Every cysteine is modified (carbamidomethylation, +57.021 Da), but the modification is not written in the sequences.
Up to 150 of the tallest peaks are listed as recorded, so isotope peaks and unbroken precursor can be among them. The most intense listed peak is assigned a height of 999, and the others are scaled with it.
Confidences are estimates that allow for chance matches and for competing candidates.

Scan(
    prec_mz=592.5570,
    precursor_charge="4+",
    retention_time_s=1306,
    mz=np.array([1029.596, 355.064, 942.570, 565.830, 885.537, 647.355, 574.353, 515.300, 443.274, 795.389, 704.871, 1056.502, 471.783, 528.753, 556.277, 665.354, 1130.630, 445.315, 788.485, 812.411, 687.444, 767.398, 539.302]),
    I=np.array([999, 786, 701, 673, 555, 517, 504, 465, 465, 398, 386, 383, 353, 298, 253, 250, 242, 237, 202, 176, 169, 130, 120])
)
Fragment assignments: 445.32 y4+ | 574.35 y5+ +E | 687.44 y6+ +I | 788.49 y7+ +T | 885.54 y8+ +P | 443.27 y8++ | 942.57 y9+ +G | 471.78 y9++ | 1029.60 y10+ +S | 515.30 y10++ | 1130.63 y11+ +T | 565.83 y11++ | 647.36 y12++ +Y | 704.87 y13++ +D | 812.41 b7+ | 665.35 b6-H2O+ | 795.39 b7-NH3+ | 1056.50 b9-H2O+ | 528.75 b9-H2O++
Best match: QKPISEEFDYTSGPTIEVAKK
Chance of being right: 99%
PTMs: none | Molecular formula: C106H167N25O36 | Calculated monoisotopic mass: 2366.2006 Da | Intensity explained: 86% | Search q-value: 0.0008

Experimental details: Sample: Arabidopsis thaliana. The sample: material: rosette leaf, StrepTactin affinity eluate. The protease here was trypsin. Analysis was carried out on Q Exactive.